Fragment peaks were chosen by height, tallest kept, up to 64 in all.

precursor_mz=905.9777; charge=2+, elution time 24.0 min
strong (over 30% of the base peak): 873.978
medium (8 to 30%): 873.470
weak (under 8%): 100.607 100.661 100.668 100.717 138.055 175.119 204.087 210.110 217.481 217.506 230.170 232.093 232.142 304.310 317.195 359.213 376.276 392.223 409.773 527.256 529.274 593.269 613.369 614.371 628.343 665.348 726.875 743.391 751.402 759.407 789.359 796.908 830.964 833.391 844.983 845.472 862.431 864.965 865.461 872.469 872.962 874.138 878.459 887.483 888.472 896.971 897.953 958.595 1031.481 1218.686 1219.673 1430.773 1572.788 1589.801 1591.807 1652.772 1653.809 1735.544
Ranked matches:
  (+229.16)-EK(+229.16)LEMEM(+15.99)EAAR	90%
PTMs: a TMT 6/10/11-plex tag on the N-terminus, a TMT 6/10/11-plex tag on K2 and oxidation on M7
Elemental formula: C70[13C]8H133N17[15N]2O25S2
Calculated mass: 1809.9371 Da
Precursor error: +2.1 ppm
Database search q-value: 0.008
Measured neutral mass: 1809.941 Da
Stretches of unproven order: K2-E4, M5-E6, M7-E8
Annotated peaks: 175.12 y1 | 317.20 y3 | 593.27 y5 | 726.88 y10^2+ | 359.21 b1 | 958.60 b4 | 1218.69 b6 | 529.27 y5-64 | 789.36 y7-64 | 1031.48 y9-64 | 873.98 parent-64^2+ | 896.97 parent-18^2+ | 230.17 whole tag

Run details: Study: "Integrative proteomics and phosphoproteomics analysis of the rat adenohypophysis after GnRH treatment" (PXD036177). Biological source: Rattus norvegicus. Recorded for this sample: material: adenohypophysis; multiplexed conditions: negative control and GnRH (gonadorelin) treated. The proteins had been digested by trypsin. These are HCD spectra acquired on Q Exactive HF.